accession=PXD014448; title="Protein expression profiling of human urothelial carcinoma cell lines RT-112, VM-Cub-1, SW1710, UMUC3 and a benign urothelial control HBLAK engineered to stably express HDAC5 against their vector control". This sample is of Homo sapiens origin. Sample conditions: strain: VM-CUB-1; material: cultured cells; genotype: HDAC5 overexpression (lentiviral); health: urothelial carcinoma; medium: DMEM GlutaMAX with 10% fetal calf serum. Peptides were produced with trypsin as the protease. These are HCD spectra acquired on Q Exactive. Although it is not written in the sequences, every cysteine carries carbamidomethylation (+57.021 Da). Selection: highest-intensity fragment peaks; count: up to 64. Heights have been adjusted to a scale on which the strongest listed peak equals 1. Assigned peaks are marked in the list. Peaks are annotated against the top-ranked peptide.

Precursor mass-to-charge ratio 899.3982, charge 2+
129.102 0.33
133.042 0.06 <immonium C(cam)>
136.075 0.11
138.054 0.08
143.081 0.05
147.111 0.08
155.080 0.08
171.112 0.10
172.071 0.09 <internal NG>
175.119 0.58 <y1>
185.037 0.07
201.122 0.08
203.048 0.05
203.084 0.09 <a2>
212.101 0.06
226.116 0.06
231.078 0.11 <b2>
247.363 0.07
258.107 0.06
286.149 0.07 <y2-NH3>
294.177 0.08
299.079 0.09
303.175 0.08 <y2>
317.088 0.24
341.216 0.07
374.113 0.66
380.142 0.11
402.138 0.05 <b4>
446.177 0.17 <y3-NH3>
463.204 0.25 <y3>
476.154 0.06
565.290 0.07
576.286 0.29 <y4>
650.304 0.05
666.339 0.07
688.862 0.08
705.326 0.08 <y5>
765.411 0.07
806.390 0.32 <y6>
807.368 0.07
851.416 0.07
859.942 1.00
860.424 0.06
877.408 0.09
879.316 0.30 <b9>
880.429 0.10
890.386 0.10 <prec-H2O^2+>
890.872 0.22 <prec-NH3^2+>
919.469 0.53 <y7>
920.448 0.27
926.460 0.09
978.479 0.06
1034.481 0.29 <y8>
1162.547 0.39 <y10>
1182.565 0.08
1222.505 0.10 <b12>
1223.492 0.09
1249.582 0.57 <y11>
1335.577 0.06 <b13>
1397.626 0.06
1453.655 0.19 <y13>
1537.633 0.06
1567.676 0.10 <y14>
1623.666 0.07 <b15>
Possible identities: {"M(+15.99)T(-18.01)NGFSGADLTEICQR": "fairly high, 90%"}
Theoretical neutral mass: 1796.7822 Da; Precursor error: -0.2 ppm; Share of listed intensity explained: 51%; Bond coverage: 13 of 15; Source protein: Transitional endoplasmic reticulum ATPase (VCP, P55072); Position in protein: 678-693; Precursor neutral mass: 1796.782 Da; Residues the ladder does not order: M1-T2, G7-A8